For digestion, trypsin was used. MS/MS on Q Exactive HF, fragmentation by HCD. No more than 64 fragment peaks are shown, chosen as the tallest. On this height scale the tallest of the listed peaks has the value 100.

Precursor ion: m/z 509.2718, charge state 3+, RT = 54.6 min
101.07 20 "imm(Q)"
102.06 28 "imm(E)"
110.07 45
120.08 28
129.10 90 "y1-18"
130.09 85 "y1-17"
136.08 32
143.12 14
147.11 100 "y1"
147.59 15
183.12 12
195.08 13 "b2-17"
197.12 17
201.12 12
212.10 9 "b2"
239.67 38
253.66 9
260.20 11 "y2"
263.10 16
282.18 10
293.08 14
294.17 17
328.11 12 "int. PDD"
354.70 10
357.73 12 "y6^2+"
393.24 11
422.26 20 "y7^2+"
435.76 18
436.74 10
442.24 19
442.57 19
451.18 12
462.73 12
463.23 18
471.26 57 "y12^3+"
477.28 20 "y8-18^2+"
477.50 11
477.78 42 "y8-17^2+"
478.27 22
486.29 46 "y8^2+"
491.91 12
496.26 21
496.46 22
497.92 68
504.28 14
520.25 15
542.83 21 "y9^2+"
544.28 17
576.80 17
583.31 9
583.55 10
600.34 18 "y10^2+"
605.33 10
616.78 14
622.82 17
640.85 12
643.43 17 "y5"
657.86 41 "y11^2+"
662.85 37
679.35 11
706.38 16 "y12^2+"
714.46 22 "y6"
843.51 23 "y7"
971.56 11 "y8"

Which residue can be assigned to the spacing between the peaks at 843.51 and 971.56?
It works out to 128.05, which fits glutamine (Q) (residue mass 128.06).

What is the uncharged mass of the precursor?
Taking the proton mass 1.00728 off the m/z and then multiplying by 3 gives 1524.794 Da.

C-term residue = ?
Residue: lysine (K).

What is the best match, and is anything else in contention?
NPDDLQEANRLIK (prob. 99%)